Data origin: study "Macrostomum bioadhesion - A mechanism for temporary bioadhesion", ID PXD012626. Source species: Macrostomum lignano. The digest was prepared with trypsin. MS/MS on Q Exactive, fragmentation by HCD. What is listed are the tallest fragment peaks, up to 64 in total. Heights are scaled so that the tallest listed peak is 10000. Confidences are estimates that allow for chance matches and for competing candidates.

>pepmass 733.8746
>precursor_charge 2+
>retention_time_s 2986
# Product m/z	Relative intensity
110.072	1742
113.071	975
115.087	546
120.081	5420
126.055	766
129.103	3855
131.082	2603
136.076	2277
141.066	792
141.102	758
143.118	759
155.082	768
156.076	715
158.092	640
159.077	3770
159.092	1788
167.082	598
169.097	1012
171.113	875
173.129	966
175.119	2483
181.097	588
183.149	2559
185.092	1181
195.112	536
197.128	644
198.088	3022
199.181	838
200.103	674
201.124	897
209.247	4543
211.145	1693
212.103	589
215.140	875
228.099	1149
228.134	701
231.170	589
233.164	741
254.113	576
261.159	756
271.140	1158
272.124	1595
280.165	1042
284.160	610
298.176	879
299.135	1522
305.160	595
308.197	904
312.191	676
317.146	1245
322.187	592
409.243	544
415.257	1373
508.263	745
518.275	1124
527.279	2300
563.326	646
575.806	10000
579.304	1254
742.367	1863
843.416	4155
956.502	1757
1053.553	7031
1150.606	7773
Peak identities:
y1 +R 175.119
y2 +F 322.187
y3 +W 508.263
y4 +A 579.304
y5 +Y 742.367
y6 +T 843.416
y7 +L 956.502
y8 +P 1053.553
y8^2+ 527.279
y9 +P 1150.606
y9^2+ 575.806
b2 +AS 159.077
b4 +GT 317.146
y1-NH3 158.092
y2-NH3 305.160
y8-H2O^2+ 518.275
b2-H2O 141.066
b3-H2O 198.088
b4-H2O 299.135
a2 131.082
internal PL-CO 183.149
internal PP 195.112
internal LT-H2O 197.128
internal PL 211.145
internal LT 215.140
internal PPL 308.197
internal PLT 312.191
internal TPPL 409.243
F immonium 120.081
Y immonium 136.076
W immonium 159.092
Sequences that fit: {"ASGTPPLTYAWFR": "high, 99%"}
Formula: C70H99N17O18 | Share of listed intensity explained: 67% | Bond coverage: 10 of 12 | Measured neutral mass: 1465.735 Da